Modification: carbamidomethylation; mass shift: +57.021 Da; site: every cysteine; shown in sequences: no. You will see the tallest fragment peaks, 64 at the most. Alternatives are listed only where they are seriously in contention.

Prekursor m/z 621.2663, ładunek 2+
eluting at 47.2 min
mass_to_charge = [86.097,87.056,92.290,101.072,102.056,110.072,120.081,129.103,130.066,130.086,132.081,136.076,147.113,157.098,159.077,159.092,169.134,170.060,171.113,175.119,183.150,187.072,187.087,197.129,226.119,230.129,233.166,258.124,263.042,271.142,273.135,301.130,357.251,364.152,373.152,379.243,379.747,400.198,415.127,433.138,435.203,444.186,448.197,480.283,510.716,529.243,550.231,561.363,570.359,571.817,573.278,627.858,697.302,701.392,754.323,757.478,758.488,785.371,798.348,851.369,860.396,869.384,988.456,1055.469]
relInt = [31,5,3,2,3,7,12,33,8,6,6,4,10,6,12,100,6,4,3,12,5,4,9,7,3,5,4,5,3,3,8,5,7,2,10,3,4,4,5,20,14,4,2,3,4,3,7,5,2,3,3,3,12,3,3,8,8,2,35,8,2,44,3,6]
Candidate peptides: {"DAWATFDMER": 0.99}
Error: -0.2 ppm
Explained intensity: 51%
Bonds covered: 7 of 9
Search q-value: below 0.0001
Source protein: Transposase Tc1-like domain-containing protein (FUG_LOCUS18651, A0A2H3H1X8)
Peaks accounted for:
175.119,y1
435.203,y3
550.231,y4
697.302,y5
798.348,y6
869.384,y7
1055.469,y8
187.072,b2
373.152,b3
444.186,b4
851.369,y7-18
159.077,a2
230.129,internal-AW-28
258.124,internal-AW
364.152,internal-TFD
102.056,E immonium
120.081,F immonium
159.092,W immonium

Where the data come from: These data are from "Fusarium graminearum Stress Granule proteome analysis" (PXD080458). The sample analysed here came from Fusarium graminearum. The study characterises heat shock-induced stress granule-like structures in the wheat pathogen Fusarium graminearum, using purification followed by RNA-seq and proteomics. Proteins in the stress granule-enriched fraction were compared with whole-cell lysate under heat shock to find putative stress granule components, such as the mRNA export factor FgYra1. Experimental condition: extract: stress granule-enriched fraction. Digested with trypsin. Measurements were performed with Q Exactive as the instrument.